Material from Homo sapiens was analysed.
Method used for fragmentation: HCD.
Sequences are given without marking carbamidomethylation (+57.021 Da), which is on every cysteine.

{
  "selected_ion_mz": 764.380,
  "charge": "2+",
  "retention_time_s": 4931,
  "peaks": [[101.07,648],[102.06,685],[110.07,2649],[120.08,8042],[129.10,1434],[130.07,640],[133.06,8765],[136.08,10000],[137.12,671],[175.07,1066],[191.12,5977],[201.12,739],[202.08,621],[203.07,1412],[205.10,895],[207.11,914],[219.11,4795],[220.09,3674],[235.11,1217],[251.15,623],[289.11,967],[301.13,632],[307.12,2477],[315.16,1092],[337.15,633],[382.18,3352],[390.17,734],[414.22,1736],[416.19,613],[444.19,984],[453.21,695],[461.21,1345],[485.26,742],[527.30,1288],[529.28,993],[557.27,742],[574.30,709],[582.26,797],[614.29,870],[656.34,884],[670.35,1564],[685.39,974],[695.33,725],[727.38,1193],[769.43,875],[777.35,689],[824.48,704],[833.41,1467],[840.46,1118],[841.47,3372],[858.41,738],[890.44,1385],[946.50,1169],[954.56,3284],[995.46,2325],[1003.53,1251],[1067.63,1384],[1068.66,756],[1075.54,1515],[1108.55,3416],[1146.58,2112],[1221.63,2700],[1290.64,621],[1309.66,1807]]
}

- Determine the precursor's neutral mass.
  (m/z − 1.00728) × 2 = 1526.745 Da.

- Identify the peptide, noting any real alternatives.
  AFYAELYHIISSN
How sure: near certain
Alternatives: none found

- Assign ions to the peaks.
  133.06: y(1) | 220.09: y(2) | 307.12: y(3) | 670.35: y(6) | 833.41: y(7) | 946.50: y(8) | 1075.54: y(9) | 1146.58: y(10) | 1309.66: y(11) | 219.11: b(2) | 382.18: b(3) | 453.21: b(4) | 582.26: b(5) | 695.33: b(6) | 858.41: b(7) | 995.46: b(8) | 1108.55: b(9) | 1221.63: b(10) | 202.08: y(2)-H2O | 203.07: y(2)-NH3 | 289.11: y(3)-H2O | 1290.64: b(11)-H2O | 191.12: a(2) | 175.07: int SS | 201.12: int IS | 207.11: int YA-CO | 235.11: int YA | 251.15: int HI | 301.13: int YH | 414.22: int LYH | 527.30: int LYHI | 102.06: E immonium | 110.07: H immonium | 120.08: F immonium | 136.08: Y immonium